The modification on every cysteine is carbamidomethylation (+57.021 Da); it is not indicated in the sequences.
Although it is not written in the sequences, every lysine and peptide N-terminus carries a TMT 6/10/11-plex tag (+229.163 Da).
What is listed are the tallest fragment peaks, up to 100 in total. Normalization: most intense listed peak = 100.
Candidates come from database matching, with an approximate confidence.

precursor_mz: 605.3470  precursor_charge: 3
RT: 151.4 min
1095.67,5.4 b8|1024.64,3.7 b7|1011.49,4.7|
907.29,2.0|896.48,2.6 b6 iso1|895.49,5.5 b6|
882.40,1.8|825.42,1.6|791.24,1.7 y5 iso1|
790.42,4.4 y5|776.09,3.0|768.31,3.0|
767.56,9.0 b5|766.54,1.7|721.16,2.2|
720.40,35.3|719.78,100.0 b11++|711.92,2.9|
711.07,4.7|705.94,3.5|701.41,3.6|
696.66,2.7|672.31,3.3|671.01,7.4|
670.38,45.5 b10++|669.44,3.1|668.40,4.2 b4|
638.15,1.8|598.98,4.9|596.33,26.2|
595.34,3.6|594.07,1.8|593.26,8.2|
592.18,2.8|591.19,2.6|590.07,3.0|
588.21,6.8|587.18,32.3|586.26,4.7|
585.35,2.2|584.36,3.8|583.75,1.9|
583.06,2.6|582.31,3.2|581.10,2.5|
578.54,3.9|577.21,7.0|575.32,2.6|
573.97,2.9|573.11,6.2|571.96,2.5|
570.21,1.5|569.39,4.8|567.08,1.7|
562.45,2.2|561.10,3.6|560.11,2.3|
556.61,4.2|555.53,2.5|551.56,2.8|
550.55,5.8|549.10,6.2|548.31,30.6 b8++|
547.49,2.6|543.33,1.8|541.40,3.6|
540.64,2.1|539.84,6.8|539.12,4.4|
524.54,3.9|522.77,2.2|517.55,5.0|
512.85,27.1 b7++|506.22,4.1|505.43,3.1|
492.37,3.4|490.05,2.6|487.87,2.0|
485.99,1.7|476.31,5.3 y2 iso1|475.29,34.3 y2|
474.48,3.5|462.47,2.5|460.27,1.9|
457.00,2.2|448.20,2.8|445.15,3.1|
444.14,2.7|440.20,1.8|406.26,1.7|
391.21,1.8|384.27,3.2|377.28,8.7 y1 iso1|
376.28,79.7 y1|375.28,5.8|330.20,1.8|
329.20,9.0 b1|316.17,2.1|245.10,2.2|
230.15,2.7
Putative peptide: VPLEVQEADEVK
Reliability: 99%
Error: -2.6 ppm | Bond coverage: 8 of 11 | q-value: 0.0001 | Precursor neutral mass: 1813.019 Da

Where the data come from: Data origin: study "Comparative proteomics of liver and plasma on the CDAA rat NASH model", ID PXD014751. The sample was obtained from Rattus norvegicus. Recorded for this sample: strain: Han Wistar (RjHan:WI); time: 12 weeks on diet; diet: CDAA and CSAA animals mixed in one TMT plex. Peptides were produced with trypsin as the protease. Which instrument and fragmentation? Orbitrap Fusion Lumos and CID. Low-resolution MS/MS; allow 0.5 m/z on fragment masses.